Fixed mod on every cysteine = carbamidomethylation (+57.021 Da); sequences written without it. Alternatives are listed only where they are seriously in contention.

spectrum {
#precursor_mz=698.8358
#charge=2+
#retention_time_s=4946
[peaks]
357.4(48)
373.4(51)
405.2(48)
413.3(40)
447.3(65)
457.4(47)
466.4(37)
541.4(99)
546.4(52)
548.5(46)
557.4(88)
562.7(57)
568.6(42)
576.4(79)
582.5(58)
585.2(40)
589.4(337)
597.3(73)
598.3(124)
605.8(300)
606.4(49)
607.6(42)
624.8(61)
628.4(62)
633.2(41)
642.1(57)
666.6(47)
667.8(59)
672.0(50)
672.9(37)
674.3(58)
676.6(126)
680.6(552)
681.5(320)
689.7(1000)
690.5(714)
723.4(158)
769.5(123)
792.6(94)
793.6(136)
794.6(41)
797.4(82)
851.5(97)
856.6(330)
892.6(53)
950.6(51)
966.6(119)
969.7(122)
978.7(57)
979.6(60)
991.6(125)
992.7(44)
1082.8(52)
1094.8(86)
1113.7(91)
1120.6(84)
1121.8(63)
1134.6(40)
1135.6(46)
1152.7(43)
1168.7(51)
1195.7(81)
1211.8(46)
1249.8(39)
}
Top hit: WPFDKFESANR
ID confidence: 99%
Modified residues: none | Calculated monoisotopic mass: 1395.6571 Da | Backbone bonds with an ion: 7 of 10 | Protein's organism: Bacillus subtilis | Observed mass: 1395.657 Da
Peaks accounted for: 689.7 (prec-H2O(2+)), 605.8 (y10(2+)), 723.4 (y6), 966.6 (y8), 851.5 (y7), 1113.7 (y9), 557.4 (y9(2+)), 576.4 (y5), 447.3 (y4), 674.3 (b5), 546.4 (b4), 950.6 (b7), 413.3 (b3-H2O)

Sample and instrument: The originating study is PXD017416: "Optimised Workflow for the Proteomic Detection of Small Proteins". The analysed material came from Bacillus subtilis subsp. subtilis str. 168. Recorded for this sample: strain: 168 trp+; material: cells; extract: trypsin digest; method: LTQ Orbitrap Elite, CID. The digesting enzyme was trypsin. Dissociation method: CID. Low-resolution MS/MS; allow 0.5 m/z on fragment masses.